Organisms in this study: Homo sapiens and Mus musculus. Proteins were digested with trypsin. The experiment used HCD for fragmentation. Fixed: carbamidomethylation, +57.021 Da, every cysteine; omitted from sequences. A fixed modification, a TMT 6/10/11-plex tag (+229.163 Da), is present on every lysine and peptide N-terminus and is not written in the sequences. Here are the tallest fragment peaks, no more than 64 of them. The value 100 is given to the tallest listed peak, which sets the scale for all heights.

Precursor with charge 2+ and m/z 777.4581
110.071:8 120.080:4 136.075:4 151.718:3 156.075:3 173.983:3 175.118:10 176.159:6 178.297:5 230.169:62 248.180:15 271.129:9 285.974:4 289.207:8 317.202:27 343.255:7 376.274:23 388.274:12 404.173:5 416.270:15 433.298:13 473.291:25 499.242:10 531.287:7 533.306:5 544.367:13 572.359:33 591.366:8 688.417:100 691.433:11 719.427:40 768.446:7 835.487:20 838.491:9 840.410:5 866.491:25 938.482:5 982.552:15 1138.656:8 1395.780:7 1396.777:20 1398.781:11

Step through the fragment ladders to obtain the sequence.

In neutral form, the 2+ precursor at m/z 777.4581 has a mass of 1552.902 Da.

y ladder, read from the C-terminal end, beginning with water plus a proton (19.018):
y1 376.274: +357.256 = K(+229.16)
y2 433.298: +57.024 = G
y4 591.366: +158.068 = possibly A + S, or G + T
y5 688.417: +97.051 = P
y6 835.487: +147.070 = F
y7 982.552: +147.065 = F
From the end of the y ladder to the whole peptide (MH+): 571.36 = possibly R + W, after taking off the terminal +229.16

The b series is read from the N-terminus and starts from a proton (1.007):
b1 317.202: +316.195 = S with the terminal +229.16
b2 416.270: +99.068 = V
b3 473.291: +57.021 = G
b4 572.359: +99.068 = V
b5 719.427: +147.068 = F
b6 866.491: +147.064 = F

These singly charged ions give only part of the sequence: SVGVFFP[158.068]GK.

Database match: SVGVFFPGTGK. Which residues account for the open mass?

The gap of 158.068 is GT, calculated 158.069.
The peptide's calculated mass is 1552.902 Da.

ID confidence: 99%
Marked peaks: 376.274 is y(1), 433.298 is y(2), 591.366 is y(4), 688.417 is y(5), 835.487 is y(6), 982.552 is y(7), 317.202 is b(1), 416.270 is b(2), 473.291 is b(3), 572.359 is b(4), 719.427 is b(5), 866.491 is b(6), 289.207 is a(1), 388.274 is a(2), 544.367 is a(4), 691.433 is a(5), 768.446 is precursor-H2O 2+, 120.080 is immonium F, 230.169 is intact tag